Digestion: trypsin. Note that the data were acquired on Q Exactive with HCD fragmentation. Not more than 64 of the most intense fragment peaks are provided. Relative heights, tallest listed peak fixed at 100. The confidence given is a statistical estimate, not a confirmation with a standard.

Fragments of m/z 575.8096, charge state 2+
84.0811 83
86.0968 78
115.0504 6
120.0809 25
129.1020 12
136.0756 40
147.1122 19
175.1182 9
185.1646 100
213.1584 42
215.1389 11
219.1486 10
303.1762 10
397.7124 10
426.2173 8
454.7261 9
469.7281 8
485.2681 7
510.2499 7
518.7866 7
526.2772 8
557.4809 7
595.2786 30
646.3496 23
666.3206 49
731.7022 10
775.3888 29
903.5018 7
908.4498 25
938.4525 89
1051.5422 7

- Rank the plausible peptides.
  VLYEK[GG]EQK (0.98)

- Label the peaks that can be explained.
  84.0811: immonium K-NH3, 86.0968: immonium L/I, 129.1020: y1-H2O, 136.0756: immonium Y, 147.1122: y1, 185.1646: a2, 213.1584: b2, 469.7281: y6^2, 526.2772: y7^2, 646.3496: y4, 775.3888: y5, 938.4525: y6, 1051.5422: y7

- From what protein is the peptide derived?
  Cleavage and polyadenylation specificity factor subunit 1 (Cpsf1, Q9EPU4), residues 1160 to 1167.